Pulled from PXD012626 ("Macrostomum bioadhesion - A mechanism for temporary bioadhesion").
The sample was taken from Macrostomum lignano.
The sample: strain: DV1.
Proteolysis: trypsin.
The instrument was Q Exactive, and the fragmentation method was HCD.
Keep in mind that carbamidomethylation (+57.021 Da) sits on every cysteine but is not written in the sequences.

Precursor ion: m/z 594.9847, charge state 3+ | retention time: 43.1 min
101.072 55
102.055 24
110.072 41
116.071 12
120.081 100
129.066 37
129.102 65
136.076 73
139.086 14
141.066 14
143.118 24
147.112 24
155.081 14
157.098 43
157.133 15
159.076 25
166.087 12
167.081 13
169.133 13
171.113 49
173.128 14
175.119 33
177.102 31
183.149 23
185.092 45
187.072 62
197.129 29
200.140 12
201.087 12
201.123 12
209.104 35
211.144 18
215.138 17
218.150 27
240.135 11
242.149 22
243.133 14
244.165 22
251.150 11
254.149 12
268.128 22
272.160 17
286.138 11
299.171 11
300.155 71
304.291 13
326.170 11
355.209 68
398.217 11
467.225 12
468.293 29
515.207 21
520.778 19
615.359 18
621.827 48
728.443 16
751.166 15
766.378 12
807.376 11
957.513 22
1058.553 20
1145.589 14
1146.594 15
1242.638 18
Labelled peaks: 147.11: y1 +K; 218.15: y2 +A; 355.21: y3 +H; 468.29: y4 +I; 615.36: y5 +F; 728.44: y6 +L; 957.51: y9 +GGD; 1058.55: y10 +T; 1145.59: y11 +S; 1242.64: y12 +P; 621.83: y12(2+); 129.07: b2 +GA; 242.15: b3 +L; 299.17: b4 +G; 129.10: y1-H2O; 200.14: y2-H2O; 201.12: y2-NH3; 520.78: y10-H2O(2+); 101.07: a2; 268.13: int. PST-H2O; 286.14: int. PST; 300.16: int. LGE; 398.22: int. FIH; 515.21: int. PSTGGD; 102.06: immonium E; 110.07: immonium H; 120.08: immonium F; 1146.59: y11+i
Shortlist:
#1 GALGELPSTGGDLFIHAK (confidence 0.99)
Mods: none | Calculated monoisotopic mass: 1781.9312 Da | Precursor mass error: +0.6 ppm | Share of listed intensity explained: 51% | Observed mass: 1781.932 Da